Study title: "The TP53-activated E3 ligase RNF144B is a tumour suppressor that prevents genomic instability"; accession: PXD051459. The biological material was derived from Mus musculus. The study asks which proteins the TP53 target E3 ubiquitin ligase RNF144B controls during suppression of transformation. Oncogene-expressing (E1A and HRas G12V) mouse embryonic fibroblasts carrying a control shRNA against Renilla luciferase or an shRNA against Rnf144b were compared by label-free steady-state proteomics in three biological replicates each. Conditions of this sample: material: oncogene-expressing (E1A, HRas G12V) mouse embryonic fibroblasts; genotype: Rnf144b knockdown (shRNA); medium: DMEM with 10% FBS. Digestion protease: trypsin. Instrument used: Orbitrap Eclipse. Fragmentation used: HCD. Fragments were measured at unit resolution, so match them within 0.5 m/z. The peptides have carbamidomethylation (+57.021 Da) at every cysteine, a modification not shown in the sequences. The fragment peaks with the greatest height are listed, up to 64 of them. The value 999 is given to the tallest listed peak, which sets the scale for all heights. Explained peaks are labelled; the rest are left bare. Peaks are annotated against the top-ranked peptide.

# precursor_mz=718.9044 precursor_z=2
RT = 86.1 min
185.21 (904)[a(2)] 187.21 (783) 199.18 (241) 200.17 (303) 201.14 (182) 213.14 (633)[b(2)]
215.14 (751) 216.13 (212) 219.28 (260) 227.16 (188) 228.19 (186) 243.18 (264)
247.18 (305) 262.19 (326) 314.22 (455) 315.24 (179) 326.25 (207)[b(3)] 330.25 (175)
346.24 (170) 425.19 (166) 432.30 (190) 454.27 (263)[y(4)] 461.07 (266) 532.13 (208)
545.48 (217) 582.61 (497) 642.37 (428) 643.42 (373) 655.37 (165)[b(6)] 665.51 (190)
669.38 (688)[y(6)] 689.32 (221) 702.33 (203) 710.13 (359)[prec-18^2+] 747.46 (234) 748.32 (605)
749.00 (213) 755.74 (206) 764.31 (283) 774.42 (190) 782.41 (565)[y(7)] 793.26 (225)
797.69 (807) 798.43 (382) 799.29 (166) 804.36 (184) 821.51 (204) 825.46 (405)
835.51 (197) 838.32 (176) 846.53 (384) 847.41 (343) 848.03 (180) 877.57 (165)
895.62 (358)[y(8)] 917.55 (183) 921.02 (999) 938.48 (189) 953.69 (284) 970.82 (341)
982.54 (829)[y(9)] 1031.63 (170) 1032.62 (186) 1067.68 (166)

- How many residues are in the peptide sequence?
  Peptide length = 13 residues.

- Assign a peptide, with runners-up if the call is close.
  #1 VILESLLSQYSGK [99%]

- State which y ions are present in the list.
  y4, y6, y7, y8 and y9.

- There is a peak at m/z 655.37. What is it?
  The ion b(6) gives the peak at m/z 655.37; it corresponds to the first 6 residues (VILESL), charge 1+.

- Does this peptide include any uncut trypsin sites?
  Zero.

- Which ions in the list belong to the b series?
  b2, b3 and b6.